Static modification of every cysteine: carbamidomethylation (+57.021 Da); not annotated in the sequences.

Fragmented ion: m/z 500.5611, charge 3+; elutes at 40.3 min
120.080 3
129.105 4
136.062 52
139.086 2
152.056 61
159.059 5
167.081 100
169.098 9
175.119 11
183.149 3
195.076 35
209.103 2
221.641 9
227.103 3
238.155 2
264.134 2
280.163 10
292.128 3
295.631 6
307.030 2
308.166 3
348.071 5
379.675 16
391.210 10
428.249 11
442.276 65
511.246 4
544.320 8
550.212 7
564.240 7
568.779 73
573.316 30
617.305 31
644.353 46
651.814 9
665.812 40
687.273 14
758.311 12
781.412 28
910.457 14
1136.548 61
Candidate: VS[+79.9663]PPEEHAMPIGR
Confidence: very high, 99%
Error: -1.7 ppm
Share of listed intensity explained: 52%
Backbone bonds with an ion: 8 of 12
Protein: Transcription factor ETV6 (ETV6, P41212)
Location: 322-334
Order taken from the database: V1-S2, P4-E5, P10-G12
Annotation: 169.10 = b2-H3PO4, 175.12 = y1, 209.10 = internal-HA, 221.64 = y4²⁺, 227.10 = internal-PE, 379.68 = b7-H3PO4²⁺, 391.21 = y7²⁺, 442.28 = y4, 511.25 = y9-H2O²⁺, 564.24 = internal-PEEHA, 568.78 = y10²⁺, 573.32 = y5, 617.31 = y11²⁺, 644.35 = y6, 651.81 = y12-H3PO4²⁺, 781.41 = y7, 910.46 = y8, 1136.55 = y10

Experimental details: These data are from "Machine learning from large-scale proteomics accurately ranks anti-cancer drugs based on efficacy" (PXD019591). The origin of the sample is Homo sapiens. Sample details: material: cancer cell line. Enzymatic digestion was performed using trypsin. The instrument in this experiment was Q Exactive Plus.